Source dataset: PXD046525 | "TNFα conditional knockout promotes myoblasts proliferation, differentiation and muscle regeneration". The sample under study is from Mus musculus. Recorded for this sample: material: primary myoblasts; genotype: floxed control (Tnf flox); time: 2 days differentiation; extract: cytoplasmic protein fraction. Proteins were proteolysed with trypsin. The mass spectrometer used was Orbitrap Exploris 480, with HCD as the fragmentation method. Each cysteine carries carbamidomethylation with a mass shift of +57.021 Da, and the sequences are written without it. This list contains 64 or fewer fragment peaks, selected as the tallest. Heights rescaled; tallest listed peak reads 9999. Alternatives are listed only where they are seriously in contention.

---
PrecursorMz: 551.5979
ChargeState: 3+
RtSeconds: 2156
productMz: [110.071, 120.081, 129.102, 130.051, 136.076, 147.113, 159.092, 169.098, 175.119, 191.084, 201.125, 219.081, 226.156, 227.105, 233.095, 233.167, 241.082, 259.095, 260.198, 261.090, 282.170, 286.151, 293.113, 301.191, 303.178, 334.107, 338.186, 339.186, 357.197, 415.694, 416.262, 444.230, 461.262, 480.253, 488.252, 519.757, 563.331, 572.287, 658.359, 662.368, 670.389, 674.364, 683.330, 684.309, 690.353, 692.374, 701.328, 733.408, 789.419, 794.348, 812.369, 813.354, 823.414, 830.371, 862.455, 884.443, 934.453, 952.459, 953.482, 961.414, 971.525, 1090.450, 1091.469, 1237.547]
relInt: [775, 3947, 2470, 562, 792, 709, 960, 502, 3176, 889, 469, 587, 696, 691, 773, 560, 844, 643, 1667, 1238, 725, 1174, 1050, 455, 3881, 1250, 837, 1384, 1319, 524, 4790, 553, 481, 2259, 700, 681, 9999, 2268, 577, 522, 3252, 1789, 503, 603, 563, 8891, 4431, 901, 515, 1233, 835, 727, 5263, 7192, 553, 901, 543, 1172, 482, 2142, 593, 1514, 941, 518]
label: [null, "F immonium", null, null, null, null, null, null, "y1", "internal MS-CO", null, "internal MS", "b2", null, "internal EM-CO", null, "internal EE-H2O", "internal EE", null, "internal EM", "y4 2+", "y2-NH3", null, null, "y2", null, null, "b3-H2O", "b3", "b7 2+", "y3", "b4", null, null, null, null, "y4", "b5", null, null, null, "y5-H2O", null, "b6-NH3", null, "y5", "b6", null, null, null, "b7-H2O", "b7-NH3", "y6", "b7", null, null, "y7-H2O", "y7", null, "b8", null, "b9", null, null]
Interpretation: KPMSQEEMEFIQR, probability 99%
Modified residues: none
Precursor mass error: +1.2 ppm
Backbone bonds with an ion: 11 of 12
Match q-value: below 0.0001
Order not shown by the fragments: K1-P2